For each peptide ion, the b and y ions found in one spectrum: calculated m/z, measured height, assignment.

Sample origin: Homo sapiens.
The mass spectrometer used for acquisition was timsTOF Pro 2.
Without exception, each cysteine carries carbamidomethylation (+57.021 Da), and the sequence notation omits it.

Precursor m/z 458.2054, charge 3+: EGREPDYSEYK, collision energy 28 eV
310.176 243 y2
343.172 406 b3
439.219 541 y3
451.201 145 y7 2+
526.251 999 y4
593.772 868 y9 2+
684.295 784 b6
689.314 639 y5
804.341 504 y6
847.358 602 b7
1030.436 243 y8

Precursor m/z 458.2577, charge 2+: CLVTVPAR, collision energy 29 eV
274.122 607 b2
343.209 406 y3
373.190 666 b3
442.277 448 y4
474.238 461 b4
543.325 465 y5
573.307 555 b5
642.393 999 y6
755.477 357 y7

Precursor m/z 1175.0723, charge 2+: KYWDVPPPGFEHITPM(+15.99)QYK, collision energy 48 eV
593.272 999 b4
682.323 858 y5
692.340 673 b5
783.371 726 y6
1566.774 224 b13

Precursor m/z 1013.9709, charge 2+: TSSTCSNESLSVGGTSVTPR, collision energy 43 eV
272.172 67 y2
373.219 335 y3
559.320 999 y5
717.389 414 y7
738.272 700 b7
774.410 779 y8
867.315 597 b8
873.479 883 y9
954.347 896 b9
960.511 469 y10
1067.431 828 b10
1160.627 469 y12
1289.670 585 y13

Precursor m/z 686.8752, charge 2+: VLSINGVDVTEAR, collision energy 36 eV
213.160 342 b2
246.156 617 y2
300.192 691 b3
375.199 221 y3
476.246 359 y4
527.319 342 b5
575.315 231 y5
683.409 560 b7
690.342 999 y6
789.410 231 y7
846.432 459 y8
960.474 449 y9
1073.559 309 y10
1160.591 94 y11

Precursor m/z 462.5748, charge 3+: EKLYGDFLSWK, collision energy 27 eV
333.192 869 y2
420.224 890 y3
533.308 999 y4
706.341 931 b6
853.409 513 b7

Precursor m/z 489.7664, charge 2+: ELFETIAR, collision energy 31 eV
246.156 860 y2
460.288 746 y4
589.330 999 y5
736.399 891 y6
849.483 824 y7

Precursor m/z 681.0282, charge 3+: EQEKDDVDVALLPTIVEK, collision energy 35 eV
276.155 400 y2
343.708 500 y6 2+
373.154 373 b6 2+
375.224 344 y3
400.250 174 y7 2+
529.735 810 b9 2+
565.254 315 b10 2+
589.356 368 y5
621.796 602 b11 2+
686.408 999 y6
799.492 284 y7
844.368 318 b7
912.576 229 y8
959.395 200 b8
983.614 266 y9
1058.464 213 b9
1129.501 310 b10

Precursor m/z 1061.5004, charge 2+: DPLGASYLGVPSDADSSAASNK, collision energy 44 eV
213.087 637 b2
326.171 646 b3
348.188 522 y3
454.230 999 b5
541.262 495 b6
577.294 344 y6
664.326 596 y7
704.325 385 b7
779.353 742 y8
817.409 376 b8
874.430 573 b9
973.499 944 b10
1149.502 403 y12
1305.592 504 y14
1418.676 344 y15